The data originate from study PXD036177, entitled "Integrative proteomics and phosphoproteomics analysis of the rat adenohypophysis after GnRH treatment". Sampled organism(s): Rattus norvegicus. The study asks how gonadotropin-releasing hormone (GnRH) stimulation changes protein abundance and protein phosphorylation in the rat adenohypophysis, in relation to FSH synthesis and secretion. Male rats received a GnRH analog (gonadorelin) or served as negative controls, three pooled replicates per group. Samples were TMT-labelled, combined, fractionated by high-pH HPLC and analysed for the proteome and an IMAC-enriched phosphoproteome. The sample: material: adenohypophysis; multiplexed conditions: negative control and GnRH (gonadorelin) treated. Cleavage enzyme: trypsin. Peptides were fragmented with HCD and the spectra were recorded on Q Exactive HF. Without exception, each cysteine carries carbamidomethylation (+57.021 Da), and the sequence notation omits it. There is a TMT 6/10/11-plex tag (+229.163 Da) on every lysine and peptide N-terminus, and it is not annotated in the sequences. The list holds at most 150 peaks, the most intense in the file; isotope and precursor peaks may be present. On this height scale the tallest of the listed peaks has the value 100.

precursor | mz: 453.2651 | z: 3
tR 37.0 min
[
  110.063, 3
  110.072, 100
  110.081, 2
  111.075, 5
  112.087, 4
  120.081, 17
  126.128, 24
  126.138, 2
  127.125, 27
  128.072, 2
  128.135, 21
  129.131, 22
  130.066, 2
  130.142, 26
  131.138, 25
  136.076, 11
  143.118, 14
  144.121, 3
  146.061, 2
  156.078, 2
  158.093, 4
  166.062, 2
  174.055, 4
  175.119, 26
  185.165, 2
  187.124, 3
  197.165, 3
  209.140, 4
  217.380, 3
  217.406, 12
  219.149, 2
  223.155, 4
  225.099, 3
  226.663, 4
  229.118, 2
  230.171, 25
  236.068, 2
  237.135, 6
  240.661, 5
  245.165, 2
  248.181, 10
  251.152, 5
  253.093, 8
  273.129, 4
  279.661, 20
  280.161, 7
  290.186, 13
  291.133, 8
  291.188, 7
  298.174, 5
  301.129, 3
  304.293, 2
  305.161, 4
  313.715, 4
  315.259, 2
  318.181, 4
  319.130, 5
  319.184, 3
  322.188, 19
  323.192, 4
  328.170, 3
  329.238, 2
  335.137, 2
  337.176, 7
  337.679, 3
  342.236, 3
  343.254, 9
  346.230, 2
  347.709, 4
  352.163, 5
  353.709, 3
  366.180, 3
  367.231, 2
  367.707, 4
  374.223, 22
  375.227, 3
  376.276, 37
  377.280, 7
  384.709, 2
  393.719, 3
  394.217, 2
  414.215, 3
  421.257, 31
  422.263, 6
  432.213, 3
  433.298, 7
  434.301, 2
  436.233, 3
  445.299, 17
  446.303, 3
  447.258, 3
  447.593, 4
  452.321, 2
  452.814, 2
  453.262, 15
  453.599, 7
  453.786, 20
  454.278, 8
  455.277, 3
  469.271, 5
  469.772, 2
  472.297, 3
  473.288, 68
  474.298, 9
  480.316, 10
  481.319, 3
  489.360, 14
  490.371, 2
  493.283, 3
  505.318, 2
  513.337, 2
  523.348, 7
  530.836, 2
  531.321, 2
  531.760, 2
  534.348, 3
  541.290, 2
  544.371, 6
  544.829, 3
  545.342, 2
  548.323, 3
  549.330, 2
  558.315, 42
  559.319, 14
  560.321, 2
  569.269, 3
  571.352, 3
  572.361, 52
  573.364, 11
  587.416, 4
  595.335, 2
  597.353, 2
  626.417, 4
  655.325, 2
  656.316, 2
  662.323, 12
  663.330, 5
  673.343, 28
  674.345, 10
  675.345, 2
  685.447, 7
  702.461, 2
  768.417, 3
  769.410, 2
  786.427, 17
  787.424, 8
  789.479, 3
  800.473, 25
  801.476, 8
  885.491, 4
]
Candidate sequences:
1. GSVVLDHVFR (secure, 99%)
PTMs: only the fixed ones
Formula: C59[13C]4H101N16[15N]O16
Calculated mass: 1356.7717 Da
Explained intensity: 66%
Backbone bonds with an ion: 8 of 9
Protein match: Band 4.1-like protein 4A (Epb41l4a, A0A0G2JW20)
Species: Rattus norvegicus
Precursor neutral mass: 1356.773 Da
Matched peaks: 110.072 -> imm H, 473.288 -> b3, 572.361 -> b4, 558.315 -> y4, 421.257 -> y3, 673.343 -> y5, 127.125 -> reporter ion, 175.119 -> y1, 130.142 -> reporter ion, 800.473 -> b6, 131.138 -> reporter ion, 230.171 -> tag ion, 126.128 -> reporter ion, 129.131 -> reporter ion, 374.223 -> b2, 128.135 -> reporter ion, 279.661 -> y4^2, 322.188 -> y2, 445.299 -> a3, 786.427 -> y6, 120.081 -> imm F, 559.319 -> y4 M+1, 573.364 -> b4 M+1, 674.345 -> y5 M+1, 253.093 -> internal-DH, 787.424 -> y6 M+1, 801.476 -> b6 M+1, 685.447 -> b5, 280.161 -> y4^2 M+1, 337.176 -> y5^2, 544.371 -> a4, 422.263 -> y3 M+1, 237.135 -> internal-HV, 111.075 -> imm H M+1, 352.163 -> internal-DHV, 469.271 -> b7^2, 305.161 -> y2-17, 209.140 -> internal-HV-28, 158.093 -> y1-17, 323.192 -> y2 M+1, 885.491 -> y7, 447.593 -> p-17^3, 112.087 -> imm R-17, 328.170 -> y5-18^2, 393.719 -> y6^2, 366.180 -> internal-LDH, 447.258 -> p-18^3, 375.227 -> b2 M+1, 768.417 -> y6-18, 225.099 -> internal-DH-28, 337.679 -> y5^2 M+1, 446.303 -> a3 M+1, 229.118 -> internal-LD, 656.316 -> y5-17, 560.321 -> y4 M+2, 469.772 -> b7^2 M+1, 541.290 -> y4-17, 346.230 -> a2, 384.709 -> y6-18^2, 394.217 -> y6^2 M+1, 675.345 -> y5 M+2